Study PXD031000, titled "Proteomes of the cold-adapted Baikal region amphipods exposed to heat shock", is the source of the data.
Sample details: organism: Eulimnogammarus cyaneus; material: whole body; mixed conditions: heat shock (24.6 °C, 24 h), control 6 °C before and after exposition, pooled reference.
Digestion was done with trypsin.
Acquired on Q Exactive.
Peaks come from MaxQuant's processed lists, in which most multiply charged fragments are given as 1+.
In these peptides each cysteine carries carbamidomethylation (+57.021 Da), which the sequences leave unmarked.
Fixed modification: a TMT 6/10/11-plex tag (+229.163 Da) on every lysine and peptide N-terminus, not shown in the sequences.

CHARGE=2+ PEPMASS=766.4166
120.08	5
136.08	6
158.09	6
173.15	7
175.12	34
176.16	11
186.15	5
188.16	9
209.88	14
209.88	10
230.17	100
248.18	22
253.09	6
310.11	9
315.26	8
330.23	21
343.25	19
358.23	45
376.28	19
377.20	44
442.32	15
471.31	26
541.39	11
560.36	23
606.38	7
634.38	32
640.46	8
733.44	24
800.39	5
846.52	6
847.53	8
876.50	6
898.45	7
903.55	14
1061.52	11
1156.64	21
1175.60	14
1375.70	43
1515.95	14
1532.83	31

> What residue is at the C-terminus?
Arginine [R].

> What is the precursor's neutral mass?
From (m/z − 1.00728) × 2 we get 1530.819 Da.

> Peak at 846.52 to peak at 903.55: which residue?
Subtraction gives 57.03, which matches the residue mass of glycine (G) (57.02).

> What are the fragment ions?
175.12 -> y1 +R, 377.20 -> y3 +AM, 898.45 -> y8, 1061.52 -> y9 +Y, 358.23 -> b1 +Q, 471.31 -> b2 +L, 634.38 -> b3 +Y, 733.44 -> b4 +V, 846.52 -> b5 +L, 903.55 -> b6 +G, 158.09 -> y1-NH3, 330.23 -> a1, 606.38 -> a3, 310.11 -> internal GHD, 136.08 -> Y immonium, 230.17 -> tag ion

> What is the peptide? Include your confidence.
QLYVLGHDAMR
How sure: very strong, 99%

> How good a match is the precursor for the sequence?
Against the calculated m/z of 766.4163, the error is +0.4 ppm.